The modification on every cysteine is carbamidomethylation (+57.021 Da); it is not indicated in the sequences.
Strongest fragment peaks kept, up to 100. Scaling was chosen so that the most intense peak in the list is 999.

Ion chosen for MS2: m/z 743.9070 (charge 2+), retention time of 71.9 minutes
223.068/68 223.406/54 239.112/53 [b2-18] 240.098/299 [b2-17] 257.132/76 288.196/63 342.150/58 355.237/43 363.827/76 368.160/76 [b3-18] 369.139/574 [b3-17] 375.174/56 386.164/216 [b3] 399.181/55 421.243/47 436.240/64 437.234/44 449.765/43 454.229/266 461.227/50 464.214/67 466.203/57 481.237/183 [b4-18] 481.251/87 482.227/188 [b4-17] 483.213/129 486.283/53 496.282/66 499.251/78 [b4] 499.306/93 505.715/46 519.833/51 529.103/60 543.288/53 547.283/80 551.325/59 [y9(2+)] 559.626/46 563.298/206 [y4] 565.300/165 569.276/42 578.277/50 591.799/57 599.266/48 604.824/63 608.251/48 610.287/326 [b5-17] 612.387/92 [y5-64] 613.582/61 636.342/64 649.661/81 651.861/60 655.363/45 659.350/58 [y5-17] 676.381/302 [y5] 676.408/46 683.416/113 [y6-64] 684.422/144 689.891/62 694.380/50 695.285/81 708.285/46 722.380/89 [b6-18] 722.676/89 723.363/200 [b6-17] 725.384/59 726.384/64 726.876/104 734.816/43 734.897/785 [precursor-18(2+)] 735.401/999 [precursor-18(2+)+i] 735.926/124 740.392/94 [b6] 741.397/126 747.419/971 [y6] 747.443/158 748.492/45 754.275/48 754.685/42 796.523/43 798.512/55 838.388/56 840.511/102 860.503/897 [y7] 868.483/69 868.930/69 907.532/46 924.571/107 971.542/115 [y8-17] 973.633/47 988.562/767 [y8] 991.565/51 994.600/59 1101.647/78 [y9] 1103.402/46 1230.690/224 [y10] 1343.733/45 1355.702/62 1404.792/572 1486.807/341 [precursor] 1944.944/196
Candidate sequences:
  QQEIQIALQM[Oxidation]IR (confidence 99%)
Mass error: +1.4 ppm; Matched intensity: 60%; Backbone bonds with an ion: 7 of 11; Protein: Putative phospholipase A2 (plg7, Q9URV1); Location: 199-210; Protein's organism: Schizosaccharomyces pombe; Observed mass: 1485.799 Da; Order taken from the database: Q9-R12

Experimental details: The sample originates from Schizosaccharomyces pombe 927. The sample: material: mitochondria; extract: anti-cMyc immunoprecipitate. Protease: trypsin. The instrument used was timsTOF Pro.